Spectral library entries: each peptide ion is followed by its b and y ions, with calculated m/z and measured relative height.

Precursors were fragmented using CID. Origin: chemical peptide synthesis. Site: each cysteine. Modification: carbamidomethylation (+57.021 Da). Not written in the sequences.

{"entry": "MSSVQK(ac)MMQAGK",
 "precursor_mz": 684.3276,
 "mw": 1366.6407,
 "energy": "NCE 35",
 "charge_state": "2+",
 "moz": [204.134,219.080,275.171,306.112,403.230,405.180,482.241,483.216,531.775,533.239,534.270,575.291,582.764,611.275,618.807,665.311,703.344,834.385,835.416,963.475,965.425,1062.543,1093.484,1149.575,1164.521,1221.542,1236.608],
 "intensity": [90,50,310,40,320,90,190,30,120,120,549,579,10,170,260,729,150,220,859,999,230,190,330,290,370,200,80],
 "ion": ["y2","b2","y3","b3","y4","b4","y8++","b8++","y9++","b5","y5","y10++","b10++","b11++","y11++","y6","b6","b7","y7","y8","b8","y9","b9","y10","b10","b11","y11"]}

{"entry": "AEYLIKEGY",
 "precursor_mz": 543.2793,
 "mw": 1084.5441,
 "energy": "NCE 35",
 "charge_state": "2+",
 "moz": [182.081,201.087,239.103,364.150,368.145,424.232,443.239,452.742,477.234,496.240,507.761,590.318,609.324,718.413,722.408,847.456,885.472,904.477],
 "intensity": [200,290,90,420,70,30,519,410,539,899,20,679,999,50,450,120,849,380],
 "ion": ["y1","b2","y2","b3","y3","b7++","y7++","b8++","b4","y4","y8++","b5","y5","b6","y6","b7","y7","b8"]}

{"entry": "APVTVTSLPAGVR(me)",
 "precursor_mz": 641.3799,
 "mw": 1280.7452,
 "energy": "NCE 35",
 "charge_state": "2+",
 "moz": [268.166,345.224,369.213,416.262,468.282,513.314,557.335,569.329,605.861,626.398,656.361,713.430,769.445,814.478,913.547,1014.594,1093.625,1113.663],
 "intensity": [40,10,70,10,200,779,10,120,70,240,30,360,200,999,200,260,20,50],
 "ion": ["b3","y3","b4","y4","b5","y5","y11++","b6","y12++","y6","b7","y7","b8","y8","y9","y10","b12","y11"]}

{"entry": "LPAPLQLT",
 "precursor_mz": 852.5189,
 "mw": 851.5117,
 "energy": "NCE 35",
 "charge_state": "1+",
 "moz": [282.181,361.208,379.234,474.292,492.318,571.345,620.377,642.382,733.461,739.435],
 "intensity": [20,40,50,10,140,909,440,210,999,220],
 "ion": ["b3","y3","b4","y4","b5","y5","b6","y6","b7","y7"]}

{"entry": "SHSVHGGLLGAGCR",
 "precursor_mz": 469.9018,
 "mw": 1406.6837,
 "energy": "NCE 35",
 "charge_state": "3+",
 "moz": [225.098,260.618,274.632,303.143,317.160,331.654,335.150,388.196,392.171,430.724,444.738,463.208,473.249,499.253,508.767,520.230,537.278,548.258,592.304,633.314,662.300,746.398,775.385,803.419,860.441,888.469],
 "intensity": [90,30,40,20,60,130,10,619,190,280,839,160,20,60,110,999,20,50,819,270,30,20,140,20,40,10],
 "ion": ["b2","y5++","b5++","b6++","y6++","b7++","y2","b8++","y3","y9++","b9++","y4","b10++","y10++","b11++","y5","b12++","b5","y12++","y6","b7","y7","b8","y8","y9","b9"]}

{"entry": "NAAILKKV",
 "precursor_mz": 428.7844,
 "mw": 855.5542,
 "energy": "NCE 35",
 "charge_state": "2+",
 "moz": [186.087,246.181,257.124,300.726,336.244,370.208,371.763,374.276,483.293,487.360,600.444,611.388,671.481,739.482,742.519],
 "intensity": [639,280,679,20,270,589,330,180,260,679,739,40,999,140,40],
 "ion": ["b2","y2","b3","y5++","y6++","b4","y7++","y3","b5","y4","y5","b6","y6","b7","y7"]}

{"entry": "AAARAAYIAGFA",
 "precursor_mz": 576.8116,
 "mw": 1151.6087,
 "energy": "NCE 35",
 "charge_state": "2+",
 "moz": [237.123,294.145,365.182,430.243,441.257,458.754,478.266,505.775,512.294,532.288,541.293,641.329,675.357,788.441,859.478,916.500],
 "intensity": [60,60,110,20,10,110,70,10,100,999,30,70,90,250,230,230],
 "ion": ["y2","y3","y4","b9++","b5","b10++","y5","y10++","b6","b11++","y11++","y6","b7","b8","b9","b10"]}

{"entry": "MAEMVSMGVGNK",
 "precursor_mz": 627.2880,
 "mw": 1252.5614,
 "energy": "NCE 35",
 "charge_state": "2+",
 "moz": [203.085,261.156,318.177,332.127,346.673,417.246,463.168,474.267,526.249,561.768,562.236,605.308,649.268,692.340,780.309,791.408,837.330,922.448,936.399,993.420,1051.491,1107.463,1122.528],
 "intensity": [70,60,210,230,20,80,160,310,60,30,410,350,70,999,90,430,60,270,160,70,230,40,60],
 "ion": ["b2","y2","y3","b3","y7++","y4","b4","y5","y10++","y11++","b5","y6","b6","y7","b7","y8","b8","y9","b9","b10","y10","b11","y11"]}

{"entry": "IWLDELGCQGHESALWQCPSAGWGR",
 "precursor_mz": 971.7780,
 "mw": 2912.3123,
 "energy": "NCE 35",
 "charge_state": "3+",
 "moz": [300.171,317.159,365.685,413.255,418.220,445.701,475.241,509.730,528.282,546.278,602.769,633.310,655.303,657.324,659.311,694.830,719.825,730.363,738.346,763.341,770.408,798.859,802.867,827.430,855.401,871.397,890.394,899.908,948.441,963.937,987.460,1012.470,1018.452,1043.952,1072.463,1092.485,1115.519,1129.005,1141.012,1172.541,1184.528,1193.526,1204.532,1220.047,1248.557,1251.040,1307.582,1309.599,1317.616,1341.597,1370.108,1388.653,1438.642,1475.685,1525.674,1596.711,1604.727,1709.795,1895.875],
 "intensity": [100,10,20,30,50,100,240,70,90,70,180,130,20,90,200,50,90,999,50,150,60,490,110,10,450,80,899,250,450,70,40,569,569,90,380,909,40,200,40,80,110,280,529,380,90,80,779,100,210,330,50,40,50,20,70,190,20,150,30],
 "ion": ["b2","y6++","y7++","b3","y3","y8++","y4","y9++","b4","y5","y10++","y6","b11++","b5","y11++","y12++","b12++","y7","y13++","b13++","b6","b14++","y14++","b7","b15++","y15++","y8","y16++","b16++","y17++","b8","b17++","y9","y18++","y19++","b18++","b9","y20++","b19++","b10","b20++","y21++","y10","b21++","b22++","y22++","y23++","b11","y11","b23++","b24++","y12","b12","y13","b13","b14","y14","b15","b16"]}

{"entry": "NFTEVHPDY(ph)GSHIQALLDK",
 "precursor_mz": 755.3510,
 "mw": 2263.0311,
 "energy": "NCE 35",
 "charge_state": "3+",
 "moz": [244.658,262.119,363.166,375.224,413.198,469.277,488.308,492.209,512.793,541.304,559.345,591.277,592.226,662.818,664.253,687.404,720.332,728.336,732.783,768.858,789.325,800.488,837.388,853.354,886.922,888.872,937.547,940.416,945.415,951.443,1001.967,1024.579,1059.470,1075.501,1081.600,1324.630,1327.499,1439.657,1536.709],
 "intensity": [20,80,20,30,20,30,30,40,30,20,50,50,50,340,20,110,70,180,70,380,30,100,490,40,240,70,50,70,100,170,999,20,180,20,20,20,10,30,40],
 "ion": ["y4++","b2","b3","y3","b7++","y8++","y4","b4","y9++","y10++","y5","b5","b9++","y11++","b11++","y6","y12++","b6","b12++","y13++","b13++","y7","y14++","b14++","y15++","b15++","y8","b8","b16++","y16++","y17++","y9","b18++","y18++","y10","y11","b11","y12","y13"]}

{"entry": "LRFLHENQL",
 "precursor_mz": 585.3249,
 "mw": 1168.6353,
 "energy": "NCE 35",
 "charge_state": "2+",
 "moz": [260.160,270.192,320.656,334.206,374.203,398.727,417.261,450.732,455.748,503.246,519.778,528.783,530.345,640.305,667.404,753.389,796.446,900.457,910.489],
 "intensity": [50,50,10,20,70,50,30,20,220,60,999,210,300,220,400,20,270,90,180],
 "ion": ["y2","b2","y5++","b5++","y3","b6++","b3","y7++","b7++","y4","b8++","y8++","b4","y5","b5","y6","b6","y7","b7"]}

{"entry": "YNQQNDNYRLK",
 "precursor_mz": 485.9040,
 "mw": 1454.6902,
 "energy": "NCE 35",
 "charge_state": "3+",
 "moz": [147.113,278.114,290.184,347.206,404.719,406.172,416.298,461.741,525.770,534.231,579.361,589.799,598.758,646.821,648.274,655.300,693.404,763.301],
 "intensity": [30,210,20,150,60,50,20,270,240,30,30,909,10,999,130,40,40,30],
 "ion": ["y1","b2","y4++","y5++","y6++","b3","y3","y7++","y8++","b4","y4","y9++","b9++","y10++","b5","b10++","y5","b6"]}